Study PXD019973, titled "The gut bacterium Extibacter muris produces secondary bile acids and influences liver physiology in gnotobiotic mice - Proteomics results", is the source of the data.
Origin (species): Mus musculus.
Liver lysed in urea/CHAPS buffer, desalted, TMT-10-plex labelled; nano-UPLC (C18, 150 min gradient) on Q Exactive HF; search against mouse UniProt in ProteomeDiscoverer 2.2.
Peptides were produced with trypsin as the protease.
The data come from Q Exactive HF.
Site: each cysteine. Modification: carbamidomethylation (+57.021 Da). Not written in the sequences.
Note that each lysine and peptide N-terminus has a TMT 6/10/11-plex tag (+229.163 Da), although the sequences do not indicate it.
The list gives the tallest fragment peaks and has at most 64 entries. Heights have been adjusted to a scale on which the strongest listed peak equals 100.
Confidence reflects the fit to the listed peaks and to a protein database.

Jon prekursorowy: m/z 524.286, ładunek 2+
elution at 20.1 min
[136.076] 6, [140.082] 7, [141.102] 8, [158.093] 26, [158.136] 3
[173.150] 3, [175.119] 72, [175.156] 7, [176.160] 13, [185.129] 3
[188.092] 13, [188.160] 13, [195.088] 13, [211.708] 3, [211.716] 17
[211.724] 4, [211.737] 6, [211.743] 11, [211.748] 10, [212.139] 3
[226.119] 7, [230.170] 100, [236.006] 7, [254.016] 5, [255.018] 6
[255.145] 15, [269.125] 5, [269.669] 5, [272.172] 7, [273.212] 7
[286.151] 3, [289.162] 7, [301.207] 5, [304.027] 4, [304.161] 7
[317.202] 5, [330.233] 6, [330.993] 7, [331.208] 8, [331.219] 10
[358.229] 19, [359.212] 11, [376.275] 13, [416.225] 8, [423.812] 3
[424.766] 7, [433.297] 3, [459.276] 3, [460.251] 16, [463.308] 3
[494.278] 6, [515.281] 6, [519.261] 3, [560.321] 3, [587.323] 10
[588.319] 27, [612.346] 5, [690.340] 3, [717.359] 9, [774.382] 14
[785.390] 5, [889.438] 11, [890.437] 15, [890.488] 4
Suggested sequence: QTEEGVR (95%)
Modifications: only the fixed ones
Cleavages seen: 6 of 6
From protein: Enhancer of rudimentary homolog (Erh, G3UW85)
Order taken from the database: none
Assignments: y1-NH3 = 158.09 | y1 = 175.12 | cleaved tag = 230.17 | a1 = 330.23 | y3 = 331.21 | b1 = 358.23 | b2 = 459.28 | y4 = 460.25 | precursor-H2O^2 = 515.28 | a3 = 560.32 | b3 = 588.32 | y6 = 690.34 | b4 = 717.36 | b5 = 774.38